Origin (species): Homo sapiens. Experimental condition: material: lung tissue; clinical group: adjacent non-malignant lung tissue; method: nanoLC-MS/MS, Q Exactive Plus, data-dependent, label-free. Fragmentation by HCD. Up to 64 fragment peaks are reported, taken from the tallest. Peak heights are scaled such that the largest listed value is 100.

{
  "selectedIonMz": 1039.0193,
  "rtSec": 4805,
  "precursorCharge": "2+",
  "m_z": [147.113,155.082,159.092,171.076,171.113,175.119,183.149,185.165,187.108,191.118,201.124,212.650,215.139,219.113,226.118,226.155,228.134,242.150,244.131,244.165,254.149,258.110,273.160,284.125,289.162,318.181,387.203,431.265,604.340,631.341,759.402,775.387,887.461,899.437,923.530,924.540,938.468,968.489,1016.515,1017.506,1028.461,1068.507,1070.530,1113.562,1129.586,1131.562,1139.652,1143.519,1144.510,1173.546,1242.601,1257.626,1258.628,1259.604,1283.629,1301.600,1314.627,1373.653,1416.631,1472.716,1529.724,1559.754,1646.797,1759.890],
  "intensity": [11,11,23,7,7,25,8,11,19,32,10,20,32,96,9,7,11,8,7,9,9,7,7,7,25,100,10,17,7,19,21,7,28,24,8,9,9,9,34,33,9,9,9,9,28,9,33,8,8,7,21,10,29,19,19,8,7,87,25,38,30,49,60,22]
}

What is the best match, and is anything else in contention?
AFVLSSVDELEQQRDEIV (high, 90%)

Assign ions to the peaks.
{"187.108": "SV internal", "191.118": "a2", "201.124": "LS internal", "219.113": "b2", "258.110": "EQ internal", "318.181": "b3", "431.265": "b4", "631.341": "y5", "759.402": "y6", "887.461": "y7", "1129.586": "y9", "1258.628": "y10", "1373.653": "y11", "1472.716": "y12", "1559.754": "y13", "1646.797": "y14", "1759.890": "y15"}

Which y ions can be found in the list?
y5, y6, y7, y9, y10, y11, y12, y13, y14 and y15.

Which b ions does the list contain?
b2, b3 and b4.

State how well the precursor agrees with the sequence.
The theoretical value, m/z 1039.0260, yields a relative error of -6.5 ppm.

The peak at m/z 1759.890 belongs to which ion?
m/z 1759.890 is labelled y15, which refers to the last 15 residues (LSSVDELEQQRDEIV), charge 1+.